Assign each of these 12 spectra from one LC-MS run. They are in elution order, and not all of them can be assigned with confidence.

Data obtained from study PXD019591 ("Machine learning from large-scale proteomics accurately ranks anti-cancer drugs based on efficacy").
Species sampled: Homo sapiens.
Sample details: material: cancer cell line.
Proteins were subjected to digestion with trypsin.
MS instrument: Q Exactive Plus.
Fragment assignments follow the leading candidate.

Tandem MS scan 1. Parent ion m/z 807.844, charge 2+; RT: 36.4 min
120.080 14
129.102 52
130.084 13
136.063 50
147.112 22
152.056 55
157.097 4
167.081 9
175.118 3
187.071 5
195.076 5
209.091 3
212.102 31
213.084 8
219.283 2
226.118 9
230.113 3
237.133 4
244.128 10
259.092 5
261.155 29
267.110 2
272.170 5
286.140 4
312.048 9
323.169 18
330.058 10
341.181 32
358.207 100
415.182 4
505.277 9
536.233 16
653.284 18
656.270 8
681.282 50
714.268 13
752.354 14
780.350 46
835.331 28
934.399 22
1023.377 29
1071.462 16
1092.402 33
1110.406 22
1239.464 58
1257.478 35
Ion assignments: 147.112: y1 | 261.155: y2 | 358.207: y3 | 505.277: y4 | 835.331: y6 | 934.399: y7 | 1071.462: y8 | 536.233: y8^2+ | 157.097: b2 | 286.140: b3 | 415.182: b4 | 681.282: b6 | 780.350: b7 | 1023.377: b8 | 1110.406: b9 | 1257.478: b10 | 130.084: y1-NH3 | 244.128: y2-NH3 | 341.181: y3-NH3 | 656.270: y10-H2O^2+ | 1092.402: b9-H2O | 1239.464: b10-H2O | 129.102: a2 | 653.284: a6 | 752.354: a7 | 187.071: GE internal | 212.102: PN internal | 237.133: HV internal | 259.092: EE internal | 267.110: EH internal | 120.080: imm. F
Candidates:
1. VGEEEHVY[+79.9663]SFPNK	99%
Formula: C69H100N17O26P | Explained intensity: 78% | Organism: Homo sapiens

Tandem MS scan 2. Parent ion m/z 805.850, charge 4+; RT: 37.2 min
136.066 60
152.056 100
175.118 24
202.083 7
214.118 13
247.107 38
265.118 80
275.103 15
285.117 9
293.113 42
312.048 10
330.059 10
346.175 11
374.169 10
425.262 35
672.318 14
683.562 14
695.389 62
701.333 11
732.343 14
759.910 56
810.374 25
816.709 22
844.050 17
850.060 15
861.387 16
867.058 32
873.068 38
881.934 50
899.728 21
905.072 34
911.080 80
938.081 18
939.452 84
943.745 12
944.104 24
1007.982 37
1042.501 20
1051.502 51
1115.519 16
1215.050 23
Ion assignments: 175.118: y1 | 425.262: y3 | 695.389: y11^2+ | 759.910: y12^2+ | 881.934: y14^2+ | 939.452: y15^2+ | 1007.982: y16^2+ | 672.318: y16^3+ | 1051.502: y17^2+ | 701.333: y17^3+ | 943.745: y23^3+ | 293.113: b2 | 1042.501: y17-H2O^2+ | 1215.050: y20-H3PO4^2+ | 275.103: b2-H2O | 374.169: b3-H2O | 265.118: a2 | 202.083: NS internal | 214.118: VN internal
Candidates:
1. EYVNSTS[+79.9663]EESHDEDEIRPVQQQDLHR	60%
2. EYVNSTSEES[+79.9663]HDEDEIRPVQQQDLHR	15%
3. EYVNS[+79.9663]TSEESHDEDEIRPVQQQDLHR	10%
4. EYVNST[+79.9663]SEESHDEDEIRPVQQQDLHR	5%
Organism: Homo sapiens

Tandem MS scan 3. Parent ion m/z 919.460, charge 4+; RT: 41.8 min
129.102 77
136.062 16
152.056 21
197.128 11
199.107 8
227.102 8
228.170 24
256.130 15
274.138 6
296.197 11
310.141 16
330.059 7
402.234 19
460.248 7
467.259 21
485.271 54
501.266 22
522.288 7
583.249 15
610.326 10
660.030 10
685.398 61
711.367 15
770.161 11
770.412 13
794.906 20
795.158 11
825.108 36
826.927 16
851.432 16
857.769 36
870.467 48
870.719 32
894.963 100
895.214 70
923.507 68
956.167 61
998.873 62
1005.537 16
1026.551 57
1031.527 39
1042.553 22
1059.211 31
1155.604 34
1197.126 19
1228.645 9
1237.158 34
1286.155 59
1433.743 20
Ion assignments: 460.248: y4 | 685.398: y6 | 1286.155: y23^2+ | 857.769: y23^3+ | 1433.743: y26^2+ | 956.167: y26^3+ | 1031.527: y28^3+ | 274.138: b3 | 402.234: b4 | 583.249: b5 | 1237.158: y23-H3PO4^2+ | 256.130: b3-H2O | 485.271: b5-H3PO4 | 711.367: b7-H3PO4 | 894.963: parent-H3PO4^4+ | 296.197: PVV internal | 522.288: PEPVV internal | 895.214: parent-H3PO4^4+ 13C
Candidates:
1. SSVKT[+79.9663]PEPVVPTAPELRPSTSTDRPVT[+79.9663]PKPTSR	15%
2. SSVKT[+79.9663]PEPVVPTAPELRPS[+79.9663]TSTDRPVTPKPTSR	5%
3. SSVKT[+79.9663]PEPVVPTAPELRPSTS[+79.9663]TDRPVTPKPTSR	5%
4. S[+79.9663]SVKTPEPVVPTAPELRPSTSTDRPVT[+79.9663]PKPTSR	5%

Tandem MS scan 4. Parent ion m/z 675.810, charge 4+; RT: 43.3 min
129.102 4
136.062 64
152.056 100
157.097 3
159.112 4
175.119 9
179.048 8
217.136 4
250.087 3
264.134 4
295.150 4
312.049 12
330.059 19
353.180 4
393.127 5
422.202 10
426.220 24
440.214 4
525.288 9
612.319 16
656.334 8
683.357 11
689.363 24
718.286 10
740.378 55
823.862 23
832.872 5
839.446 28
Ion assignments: 175.119: y1 | 426.220: y4 | 525.288: y5 | 612.319: y6 | 683.357: y7 | 740.378: y8 | 839.446: y9 | 689.363: y15^2+ | 295.150: y2-NH3 | 393.127: b3-H3PO4 | 718.286: b6-H3PO4 | 832.872: b15-H3PO4^2+ | 129.102: VG-CO internal | 157.097: VG internal | 353.180: PPSA internal | 440.214: PPSAS internal
Candidates:
1. S[+79.9663]RS[+79.9663]PLDKDTYPPSASVVGASVGGHR	85%
Formula: C108H176N34O43P2 | Explained intensity: 45% | Organism: Homo sapiens

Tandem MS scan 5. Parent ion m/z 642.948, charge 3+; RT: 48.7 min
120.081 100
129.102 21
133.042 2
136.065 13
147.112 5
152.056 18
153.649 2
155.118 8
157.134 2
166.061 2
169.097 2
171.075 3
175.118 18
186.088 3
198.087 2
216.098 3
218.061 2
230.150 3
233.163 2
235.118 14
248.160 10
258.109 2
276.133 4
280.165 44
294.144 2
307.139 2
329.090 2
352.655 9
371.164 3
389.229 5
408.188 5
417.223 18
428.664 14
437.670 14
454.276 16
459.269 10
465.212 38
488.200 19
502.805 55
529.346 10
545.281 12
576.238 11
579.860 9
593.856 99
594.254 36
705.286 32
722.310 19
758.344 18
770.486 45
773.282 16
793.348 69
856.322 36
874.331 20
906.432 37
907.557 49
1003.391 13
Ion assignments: 147.112: y1 | 248.160: y2 | 408.188: y3 | 465.212: y4 | 594.254: y5 | 722.310: y6 | 793.348: y7 | 906.432: y8 | 230.150: b2 | 773.282: b6 | 874.331: b7 | 437.670: b7^2+ | 129.102: y1-H2O | 576.238: y5-H2O | 705.286: y6-NH3 | 352.655: y6-H2O^2+ | 856.322: b7-H2O | 428.664: b7-H2O^2+ | 1003.391: b8-H2O | 198.087: NT-H2O internal | 216.098: NT internal | 258.109: QE internal | 120.081: imm. F | 133.042: imm. C(cam)
Candidates:
1. KTS[+79.9663]DFNTFLAQEGC[+57.0215]TK	65%
2. KT[+79.9663]SDFNTFLAQEGC[+57.0215]TK	35%
Organism: Homo sapiens

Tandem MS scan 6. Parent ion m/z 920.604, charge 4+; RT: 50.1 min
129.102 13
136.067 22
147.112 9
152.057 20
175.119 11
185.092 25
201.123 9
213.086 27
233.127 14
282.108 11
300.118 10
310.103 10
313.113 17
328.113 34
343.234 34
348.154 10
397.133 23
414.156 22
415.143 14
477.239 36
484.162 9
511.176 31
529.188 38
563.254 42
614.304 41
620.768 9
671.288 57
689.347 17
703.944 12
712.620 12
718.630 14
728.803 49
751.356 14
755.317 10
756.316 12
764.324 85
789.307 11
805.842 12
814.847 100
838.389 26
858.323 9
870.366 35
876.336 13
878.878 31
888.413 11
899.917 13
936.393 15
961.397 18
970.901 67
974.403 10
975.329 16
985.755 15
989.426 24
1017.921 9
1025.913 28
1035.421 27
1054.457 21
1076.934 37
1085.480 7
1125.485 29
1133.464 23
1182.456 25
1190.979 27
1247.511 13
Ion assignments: 175.119: y1 | 477.239: y4 | 614.304: y5 | 751.356: y6 | 838.389: y7 | 1054.457: y9 | 1125.485: y10 | 563.254: y10^2+ | 620.768: y11^2+ | 671.288: y12^2+ | 728.803: y13^2+ | 764.324: y14^2+ | 814.847: y15^2+ | 878.878: y16^2+ | 936.393: y17^2+ | 213.086: b2 | 328.113: b3 | 415.143: b4 | 529.188: b5 | 789.307: b7 | 876.336: b8 | 989.426: b9 | 755.317: y14-H2O^2+ | 805.842: y15-H2O^2+ | 870.366: y16-NH3^2+ | 970.901: y18-H3PO4^2+ | 1035.421: y19-H3PO4^2+ | 310.103: b3-H2O | 397.133: b4-H2O | 511.176: b5-H2O | 858.323: b8-H2O | 1085.480: b10-NH3 | 185.092: a2 | 300.118: a3 | 201.123: SL internal | 348.154: PYS internal | 689.347: PYSLLD internal
Candidates:
1. DPDSNPYSLLDNT[+79.9663]ES[+79.9663]DQTADTDASESHHSTNR	95%
Formula: C140H213N43O70P2 | Explained intensity: 69% | Organism: Homo sapiens

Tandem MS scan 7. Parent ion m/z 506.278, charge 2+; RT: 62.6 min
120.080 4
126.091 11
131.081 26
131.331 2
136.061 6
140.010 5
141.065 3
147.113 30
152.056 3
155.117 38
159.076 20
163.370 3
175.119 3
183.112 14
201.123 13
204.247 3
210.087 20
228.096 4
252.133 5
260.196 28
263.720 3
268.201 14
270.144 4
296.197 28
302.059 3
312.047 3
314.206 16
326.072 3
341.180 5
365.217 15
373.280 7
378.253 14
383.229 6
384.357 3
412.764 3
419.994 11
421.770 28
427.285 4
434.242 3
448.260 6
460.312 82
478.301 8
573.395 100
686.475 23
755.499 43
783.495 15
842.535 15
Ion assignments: 147.113: y1 | 260.196: y2 | 373.280: y3 | 460.312: y4 | 573.395: y5 | 686.475: y6 | 159.076: b2 | 326.072: b3 | 755.499: y7-H3PO4 | 378.253: y7-H3PO4^2+ | 842.535: y8-H3PO4 | 421.770: y8-H3PO4^2+ | 141.065: b2-H2O | 228.096: b3-H3PO4 | 341.180: b4-H3PO4 | 131.081: a2 | 183.112: IS-H2O internal | 201.123: IS internal | 296.197: LIS-H2O internal | 314.206: LIS internal
Candidates:
1. ASS[+79.9663]LISLLK	99%
Formula: C42H79N10O16P | Explained intensity: 71% | Organism: Homo sapiens

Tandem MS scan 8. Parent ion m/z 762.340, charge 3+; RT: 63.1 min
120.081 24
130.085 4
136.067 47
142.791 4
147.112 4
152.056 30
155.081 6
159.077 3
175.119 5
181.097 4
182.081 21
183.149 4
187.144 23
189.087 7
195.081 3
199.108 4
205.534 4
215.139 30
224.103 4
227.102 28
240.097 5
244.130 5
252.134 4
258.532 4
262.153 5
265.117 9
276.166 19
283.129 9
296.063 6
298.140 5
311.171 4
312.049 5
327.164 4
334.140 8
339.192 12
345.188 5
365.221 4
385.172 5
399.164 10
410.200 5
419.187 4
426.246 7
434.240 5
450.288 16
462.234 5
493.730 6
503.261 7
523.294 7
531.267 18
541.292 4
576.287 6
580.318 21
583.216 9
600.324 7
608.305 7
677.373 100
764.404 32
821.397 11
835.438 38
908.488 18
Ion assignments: 175.119: y1 | 426.246: y4 | 523.294: y5 | 262.153: y5^2+ | 580.318: y6 | 677.373: y7 | 339.192: y7^2+ | 764.404: y8 | 835.438: y9 | 531.267: y11^2+ | 215.139: b2 | 187.144: a2 | 155.081: PG internal | 159.077: AS internal | 199.108: PE-CO internal | 227.102: PE internal | 252.134: PGP internal | 298.140: PEA internal | 385.172: PEAS internal | 399.164: PWD internal | 503.261: PGPPGP internal
Candidates:
1. TLLPWDSDES[+79.9663]PEASPGPPGPR	80%
2. TLLPWDS[+79.9663]DESPEASPGPPGPR	10%
Organism: Homo sapiens

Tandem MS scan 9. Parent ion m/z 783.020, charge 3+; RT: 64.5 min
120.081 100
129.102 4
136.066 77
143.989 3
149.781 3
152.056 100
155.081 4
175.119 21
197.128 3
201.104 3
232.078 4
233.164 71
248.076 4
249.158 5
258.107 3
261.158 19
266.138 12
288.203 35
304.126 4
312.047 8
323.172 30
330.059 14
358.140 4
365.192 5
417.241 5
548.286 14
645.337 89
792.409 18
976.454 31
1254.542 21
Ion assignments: 175.119: y1 | 288.203: y2 | 417.241: y3 | 548.286: y4 | 645.337: y5 | 323.172: y5^2+ | 792.409: y6 | 261.158: b2 | 266.138: y4-NH3^2+ | 976.454: y8-H3PO4 | 1254.542: y10-H3PO4 | 233.164: a2 | 258.107: EQ internal | 358.140: PME internal | 365.192: QVH internal | 120.081: imm. F
Candidates:
1. FLEQVHQLYDDS[+79.9663]FPMEIR	99%
Formula: C103H152N25O34PS | Explained intensity: 67% | Organism: Homo sapiens

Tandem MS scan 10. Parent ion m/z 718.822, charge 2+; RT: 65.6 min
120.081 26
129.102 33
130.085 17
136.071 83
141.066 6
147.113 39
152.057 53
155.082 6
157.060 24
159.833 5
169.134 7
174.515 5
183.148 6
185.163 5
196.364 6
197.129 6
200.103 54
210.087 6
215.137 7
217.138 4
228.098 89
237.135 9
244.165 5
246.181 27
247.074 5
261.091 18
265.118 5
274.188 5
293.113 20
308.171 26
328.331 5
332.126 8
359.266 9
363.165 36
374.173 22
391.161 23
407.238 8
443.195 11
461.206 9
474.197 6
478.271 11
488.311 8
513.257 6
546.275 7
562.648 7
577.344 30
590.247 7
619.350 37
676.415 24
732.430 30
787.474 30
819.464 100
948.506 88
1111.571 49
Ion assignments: 147.113: y1 | 246.181: y2 | 359.266: y3 | 488.311: y4 | 619.350: y5 | 732.430: y6 | 819.464: y7 | 948.506: y8 | 1111.571: y9 | 129.102: y1-H2O | 130.085: y1-NH3 | 157.060: b2-H3PO4 | 228.098: b3-H3PO4 | 391.161: b4-H3PO4 | 261.091: ME internal | 265.118: YE-CO internal | 293.113: YE internal | 374.173: LME internal | 461.206: ESLM internal
Candidates:
1. SS[+79.9663]AYESLMEIVK	55%
2. S[+79.9663]SAYESLMEIVK	40%
Organism: Homo sapiens

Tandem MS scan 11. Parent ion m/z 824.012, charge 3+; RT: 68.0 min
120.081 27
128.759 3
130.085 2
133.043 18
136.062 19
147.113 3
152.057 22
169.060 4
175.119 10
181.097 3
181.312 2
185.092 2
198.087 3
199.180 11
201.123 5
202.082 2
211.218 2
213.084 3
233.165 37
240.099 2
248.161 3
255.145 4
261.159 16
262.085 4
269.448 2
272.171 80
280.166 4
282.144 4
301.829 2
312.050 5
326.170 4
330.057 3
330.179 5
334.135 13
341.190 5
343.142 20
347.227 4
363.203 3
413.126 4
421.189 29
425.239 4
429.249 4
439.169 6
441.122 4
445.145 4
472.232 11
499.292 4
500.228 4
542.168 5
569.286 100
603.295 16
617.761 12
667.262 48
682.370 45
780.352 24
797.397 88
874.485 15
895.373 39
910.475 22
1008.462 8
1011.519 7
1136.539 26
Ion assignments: 175.119: y1 | 272.171: y2 | 439.169: y3 | 667.262: y5 | 334.135: y5^2+ | 780.352: y6 | 895.373: y7 | 1008.462: y8 | 261.159: b2 | 421.189: b3 | 255.145: y2-NH3 | 341.190: y3-H3PO4 | 472.232: y4-H3PO4 | 569.286: y5-H3PO4 | 682.370: y6-H3PO4 | 797.397: y7-H3PO4 | 910.475: y8-H3PO4 | 1011.519: y9-H3PO4 | 603.295: b5-H3PO4 | 233.165: a2 | 202.082: SN internal | 262.085: TC[+57.0215] internal | 326.170: DLP internal | 441.122: C[+57.0215]VT[+79.9663] internal | 120.081: imm. F | 133.043: imm. C(cam)
Candidates:
1. FIC[+57.0215]VT[+79.9663]PTTC[+57.0215]SNTIDLPMS[+79.9663]PR	80%
2. FIC[+57.0215]VTPTTC[+57.0215]S[+79.9663]NTIDLPMS[+79.9663]PR	5%
3. FIC[+57.0215]VTPTT[+79.9663]C[+57.0215]SNTIDLPMS[+79.9663]PR	5%
4. FIC[+57.0215]VTPT[+79.9663]TC[+57.0215]SNTIDLPMS[+79.9663]PR	5%
Organism: Homo sapiens

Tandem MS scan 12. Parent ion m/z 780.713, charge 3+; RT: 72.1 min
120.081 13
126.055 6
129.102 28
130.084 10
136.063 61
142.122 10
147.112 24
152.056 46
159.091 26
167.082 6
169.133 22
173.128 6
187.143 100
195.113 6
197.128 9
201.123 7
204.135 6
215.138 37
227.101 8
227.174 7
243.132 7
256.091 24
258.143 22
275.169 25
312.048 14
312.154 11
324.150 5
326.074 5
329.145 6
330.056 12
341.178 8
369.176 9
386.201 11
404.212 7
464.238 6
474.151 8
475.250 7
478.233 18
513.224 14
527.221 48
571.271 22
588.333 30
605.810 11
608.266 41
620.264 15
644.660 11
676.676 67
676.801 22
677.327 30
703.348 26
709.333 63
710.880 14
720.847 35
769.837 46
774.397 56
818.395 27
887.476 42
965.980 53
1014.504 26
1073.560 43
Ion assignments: 147.112: y1 | 275.169: y2 | 404.212: y3 | 475.250: y4 | 588.333: y5 | 774.397: y7 | 887.476: y8 | 1073.560: y9 | 605.810: y10^2+ | 710.880: y12^2+ | 709.333: y18^3+ | 215.138: b2 | 129.102: y1-H2O | 130.084: y1-NH3 | 258.143: y2-NH3 | 386.201: y3-H2O | 965.980: y17-H3PO4^2+ | 1014.504: y18-H3PO4^2+ | 197.128: b2-H2O | 187.143: a2 | 329.145: AEQ internal | 159.091: imm. W
Candidates:
1. LTPPESQS[+79.9663]PLHWLADLAEQK	80%
2. LTPPES[+79.9663]QSPLHWLADLAEQK	20%
Organism: Homo sapiens